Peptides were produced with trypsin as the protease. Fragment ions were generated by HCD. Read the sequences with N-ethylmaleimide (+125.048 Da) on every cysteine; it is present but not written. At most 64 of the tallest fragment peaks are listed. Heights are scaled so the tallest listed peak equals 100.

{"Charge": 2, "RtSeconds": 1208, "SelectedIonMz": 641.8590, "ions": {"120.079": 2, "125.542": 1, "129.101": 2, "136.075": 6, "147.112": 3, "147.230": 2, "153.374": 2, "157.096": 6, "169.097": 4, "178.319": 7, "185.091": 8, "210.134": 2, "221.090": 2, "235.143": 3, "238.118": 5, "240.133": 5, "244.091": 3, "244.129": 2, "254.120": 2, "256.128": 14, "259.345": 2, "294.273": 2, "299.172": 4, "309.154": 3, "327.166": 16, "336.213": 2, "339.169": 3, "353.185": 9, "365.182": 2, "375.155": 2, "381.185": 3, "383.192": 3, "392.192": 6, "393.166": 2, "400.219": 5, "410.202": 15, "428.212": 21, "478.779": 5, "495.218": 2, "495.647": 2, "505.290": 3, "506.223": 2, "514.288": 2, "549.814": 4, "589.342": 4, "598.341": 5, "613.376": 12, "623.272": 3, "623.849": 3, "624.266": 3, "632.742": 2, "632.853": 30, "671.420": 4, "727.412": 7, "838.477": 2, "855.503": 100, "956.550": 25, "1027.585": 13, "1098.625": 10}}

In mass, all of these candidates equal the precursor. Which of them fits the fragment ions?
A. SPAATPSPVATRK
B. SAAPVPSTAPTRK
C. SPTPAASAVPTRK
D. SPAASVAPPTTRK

The answer is A, SPAATPSPVATRK.

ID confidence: very high, 99%
Peak labels:
147.112  y1+
671.420  y6+
336.213  y6++
855.503  y8+
956.550  y9+
478.779  y9++
1027.585  y10+
1098.625  y11+
549.814  y11++
598.341  y12++
185.091  b2+
256.128  b3+
327.166  b4+
428.212  b5+
129.101  y1-H2O+
838.477  y8-NH3+
505.290  y10-H2O++
589.342  y12-H2O++
238.118  b3-H2O+
309.154  b4-H2O+
410.202  b5-H2O+
157.096  a2+
299.172  a4+
400.219  a5+
632.853  precursor-H2O++
169.097  PA internal
240.133  PAA internal
244.129  AAT internal
383.192  TPSP internal